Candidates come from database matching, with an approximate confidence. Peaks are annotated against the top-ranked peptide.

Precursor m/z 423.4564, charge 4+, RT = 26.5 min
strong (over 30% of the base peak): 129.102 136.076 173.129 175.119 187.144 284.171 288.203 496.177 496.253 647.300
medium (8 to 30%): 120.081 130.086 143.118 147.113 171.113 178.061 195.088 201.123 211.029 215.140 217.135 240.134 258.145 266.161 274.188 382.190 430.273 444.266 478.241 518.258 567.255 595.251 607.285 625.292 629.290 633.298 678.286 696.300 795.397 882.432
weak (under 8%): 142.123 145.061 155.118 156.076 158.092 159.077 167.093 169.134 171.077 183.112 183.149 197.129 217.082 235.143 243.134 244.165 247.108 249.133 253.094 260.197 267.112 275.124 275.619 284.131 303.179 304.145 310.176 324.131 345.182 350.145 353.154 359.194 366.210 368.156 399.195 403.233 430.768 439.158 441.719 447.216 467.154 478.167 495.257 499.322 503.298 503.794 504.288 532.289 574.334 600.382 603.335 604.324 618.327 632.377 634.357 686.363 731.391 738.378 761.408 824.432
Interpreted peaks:
129.10	y1-H2O
130.09	y1-NH3
147.11	y1
167.09	a2
195.09	b2
240.13	internal-GVT-H2O
258.15	internal-GVT
266.16	y2-H2O
284.17	y2
304.15	y5-H2O^2+
324.13	b3
350.15	internal-PDH
359.19	internal-TISG
399.20	y3
439.16	b4
441.72	y8^2+
478.17	b5-H2O
478.24	y4-H2O
496.18	b5
496.25	y4
567.26	a6
595.25	b6
607.29	y5-H2O
625.29	y5
678.29	b7-H2O
696.30	b7
738.38	y6
795.40	y7
882.43	y8
Peptide call: GHEDGVTISGLEPDHK - 99%
Molecular formula: C71H111N21O27 | Bonds covered: 14 of 15 | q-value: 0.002 | Source protein: Tenascin-X (TNXB, P22105) | Protein's organism: Homo sapiens | Neutral mass: 1689.796 Da | Stretches of unproven order: G1-H2

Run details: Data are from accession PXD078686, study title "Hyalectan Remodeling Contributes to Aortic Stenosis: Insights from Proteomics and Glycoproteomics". Biological source: Homo sapiens. Enzyme: trypsin. Acquired on Q Exactive HF with HCD.